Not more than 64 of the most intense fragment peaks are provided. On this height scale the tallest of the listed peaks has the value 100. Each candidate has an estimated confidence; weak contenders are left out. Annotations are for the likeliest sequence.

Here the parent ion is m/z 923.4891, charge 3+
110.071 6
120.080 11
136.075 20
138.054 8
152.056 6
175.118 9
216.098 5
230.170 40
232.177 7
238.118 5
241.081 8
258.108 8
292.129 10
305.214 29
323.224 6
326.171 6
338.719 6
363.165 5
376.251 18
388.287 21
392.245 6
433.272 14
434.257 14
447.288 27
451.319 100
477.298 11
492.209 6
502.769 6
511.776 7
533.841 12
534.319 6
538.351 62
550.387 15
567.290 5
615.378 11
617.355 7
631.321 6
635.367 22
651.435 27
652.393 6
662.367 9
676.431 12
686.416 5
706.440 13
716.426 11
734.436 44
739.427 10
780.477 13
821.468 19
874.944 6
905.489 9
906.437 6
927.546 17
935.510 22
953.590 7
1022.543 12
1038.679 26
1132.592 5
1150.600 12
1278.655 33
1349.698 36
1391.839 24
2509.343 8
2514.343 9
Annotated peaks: 305.21 (tag ion), 326.17 (int(PLD)), 451.32 (y1), 477.30 (b3²⁺), 533.84 (b4²⁺), 538.35 (y2), 635.37 (y3-NH3), 652.39 (y3), 739.43 (y4), 953.59 (b3), 1391.84 (b7)
Potential peptides: {"(tmtpro)-K(tmtpro)ESLPLDLS(ph)DDQSNSK(tmtpro)": 0.85}
PTMs: a TMTpro tag on the N-terminus, a TMTpro tag on K1, phosphorylation on S9 and a TMTpro tag on K16; Calculated mass: 2767.4463 Da; Precursor error: -0.3 ppm; Share of listed intensity explained: 30%; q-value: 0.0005; Protein match: Nuclear valosin-containing protein-like (Nvl, Q9DBY8); Taxon: Mus musculus; Order taken from the database: K1-S3, P5-D7, L8-Q12
Probably mixed in: (tmtpro)-QTTVSNSQQAYQEAFEISK(tmtpro), 3+, precursor 923.15. Ions: 534.32 (b2), 651.44 (y3), 734.44 (b4), 780.48 (y4), 821.47 (b5), 927.55 (y5), 935.51 (b6), 1022.54 (b7), 1150.60 (b8), 1278.66 (b9), 1349.70 (b10)

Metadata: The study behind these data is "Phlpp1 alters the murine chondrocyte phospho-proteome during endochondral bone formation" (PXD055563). Organism of origin: Mus musculus. Recorded for this sample: material: chondrocytes; extract: phosphopeptide enriched (Fe-NTA); fraction: 12. Proteins were digested with trypsin. Instrument used: Orbitrap Fusion Lumos.